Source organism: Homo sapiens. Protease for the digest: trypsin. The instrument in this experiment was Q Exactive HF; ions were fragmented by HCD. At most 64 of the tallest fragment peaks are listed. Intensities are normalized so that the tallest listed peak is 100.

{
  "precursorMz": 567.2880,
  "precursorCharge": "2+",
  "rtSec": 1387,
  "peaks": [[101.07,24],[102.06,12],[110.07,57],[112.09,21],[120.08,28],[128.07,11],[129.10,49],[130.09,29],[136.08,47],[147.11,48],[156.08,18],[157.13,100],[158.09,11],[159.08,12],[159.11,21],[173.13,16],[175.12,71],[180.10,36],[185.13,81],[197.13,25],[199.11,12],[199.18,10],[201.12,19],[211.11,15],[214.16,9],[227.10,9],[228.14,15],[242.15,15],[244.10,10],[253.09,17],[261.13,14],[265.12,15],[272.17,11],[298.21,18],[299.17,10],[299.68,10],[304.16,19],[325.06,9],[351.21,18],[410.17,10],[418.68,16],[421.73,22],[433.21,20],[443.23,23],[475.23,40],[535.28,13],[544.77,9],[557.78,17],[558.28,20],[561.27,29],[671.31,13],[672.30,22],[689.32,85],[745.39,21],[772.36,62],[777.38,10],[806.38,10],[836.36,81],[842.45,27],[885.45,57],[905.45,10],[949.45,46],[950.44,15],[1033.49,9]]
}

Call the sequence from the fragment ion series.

The precursor m/z of 567.2880 at charge 2+ translates to a neutral mass of 1132.561 Da.

Series: y; read from: C-terminus; start: water plus a proton (19.018):
y1 175.12: +156.10 = R
y2 304.16: +129.04 = E
y3 433.21: +129.05 = E
y4 561.27: +128.06 = Q
y5 689.32: +128.05 = Q
y6 836.36: +147.04 = M(+15.99)
y7 949.45: +113.09 = L/I
From the last y ion to the intact peptide (MH+): 184.12 = possibly A + L/I (order not shown)

The b series is read from the N-terminus and starts from a proton (1.007):
b2 185.13: +184.12 = possibly A + L/I (order not shown)
b3 298.21: +113.08 = L/I

Combined: [gap 184.12]LM[+15.9949]QQEER. These steps give only the mass of each gap. Leu and Ile weigh the same, so both are written L.

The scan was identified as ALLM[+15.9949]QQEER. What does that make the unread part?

- AL: calculated 184.121, observed 184.12
The whole peptide comes to 1132.555 Da, against 1132.561 measured.

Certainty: confident
What each peak is:
m/z 101.07: imm Q
m/z 102.06: imm E
m/z 112.09: imm R-NH3
m/z 157.13: a_2
m/z 158.09: y_1-NH3
m/z 175.12: y_1
m/z 185.13: b_2
m/z 261.13: int. LM[+15.9949]
m/z 298.21: b_3
m/z 304.16: y_2
m/z 410.17: y_6-NH3++
m/z 418.68: y_6++
m/z 433.21: y_3
m/z 443.23: y_7-CH4SO++
m/z 475.23: y_7++
m/z 558.28: parent-H2O++
m/z 561.27: y_4
m/z 671.31: y_5-H2O
m/z 672.30: y_5-NH3
m/z 689.32: y_5
m/z 772.36: y_6-CH4SO
m/z 836.36: y_6
m/z 885.45: y_7-CH4SO
m/z 949.45: y_7